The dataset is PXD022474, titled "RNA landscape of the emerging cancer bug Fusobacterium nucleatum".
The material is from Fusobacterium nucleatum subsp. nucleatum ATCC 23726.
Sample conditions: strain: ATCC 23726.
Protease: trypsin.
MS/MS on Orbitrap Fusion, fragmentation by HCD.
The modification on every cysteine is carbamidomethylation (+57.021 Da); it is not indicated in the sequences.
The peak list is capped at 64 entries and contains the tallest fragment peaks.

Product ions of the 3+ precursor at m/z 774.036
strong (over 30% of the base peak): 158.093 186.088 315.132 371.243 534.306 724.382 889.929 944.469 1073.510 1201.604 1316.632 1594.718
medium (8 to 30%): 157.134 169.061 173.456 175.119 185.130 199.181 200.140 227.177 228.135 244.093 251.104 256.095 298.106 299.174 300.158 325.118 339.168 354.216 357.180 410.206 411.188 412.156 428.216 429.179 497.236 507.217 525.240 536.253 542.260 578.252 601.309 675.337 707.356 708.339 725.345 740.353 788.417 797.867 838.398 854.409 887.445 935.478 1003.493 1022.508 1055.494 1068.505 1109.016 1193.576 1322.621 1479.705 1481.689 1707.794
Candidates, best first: {"NAENLALDYDKEGYW[Trp->Kynurenin]YPVR": "high, 90%"}
Calculated monoisotopic mass: 2319.0808 Da | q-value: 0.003 | From protein: ABC transporter, solute-binding protein (HMPREF0397_0121, D5RA86) | Position in protein: 122-140 | Protein's organism: Fusobacterium nucleatum | Order not fixed by the main ion series: N1-A2, P17-V18
Peak identities:
m/z 175.119: y1
m/z 371.243: y3
m/z 534.306: y4
m/z 724.382: y5
m/z 887.445: y6
m/z 944.469: y7
m/z 1073.510: y8
m/z 1201.604: y9
m/z 601.309: y9++
m/z 1316.632: y10
m/z 1479.705: y11
m/z 740.353: y11++
m/z 1594.718: y12
m/z 797.867: y12++
m/z 1707.794: y13
m/z 854.409: y13++
m/z 889.929: y14++
m/z 1003.493: y16++
m/z 186.088: b2
m/z 315.132: b3
m/z 429.179: b4
m/z 542.260: b5
m/z 354.216: y3-NH3
m/z 707.356: y5-NH3
m/z 1055.494: y8-H2O
m/z 169.061: b2-NH3
m/z 298.106: b3-NH3
m/z 158.093: a2
m/z 157.134: LA-CO internal
m/z 185.130: LA internal
m/z 200.140: NL-CO internal
m/z 228.135: NL internal
m/z 244.093: EN internal
m/z 299.174: NLA internal
m/z 300.158: ALD internal
m/z 339.168: ENL-H2O internal
m/z 357.180: ENL internal
m/z 428.216: AENL internal